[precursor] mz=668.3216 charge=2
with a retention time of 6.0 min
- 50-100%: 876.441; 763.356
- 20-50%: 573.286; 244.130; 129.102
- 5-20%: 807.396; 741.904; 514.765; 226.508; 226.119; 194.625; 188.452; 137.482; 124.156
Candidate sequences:
#1 SEDKITEESAAR (60%)
#2 something else (40%)
What each peak is: y(7) (763.356), y(8) (876.441), b(5) (573.286), DK internal (244.130)

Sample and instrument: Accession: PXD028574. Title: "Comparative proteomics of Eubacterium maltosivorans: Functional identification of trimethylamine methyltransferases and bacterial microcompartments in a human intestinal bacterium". The biological source of the sample is Eubacterium maltosivorans. Cell pellets were sonicated, reduced (DTT), denatured (urea), alkylated (acrylamide), cleaned up by PAC on speedbeads, trypsin-digested overnight; peptides analysed by nanoLC-MS/MS on an Orbitrap Exploris 480. Experimental condition: material: cells; medium: basal medium with 2.5 g/L peptone and 2.5 g/L yeast extract; treatment: carnitine; dose: 20 mM; time: late exponential phase. The digestion used trypsin. Instrument: Orbitrap Exploris 480; fragmentation: HCD.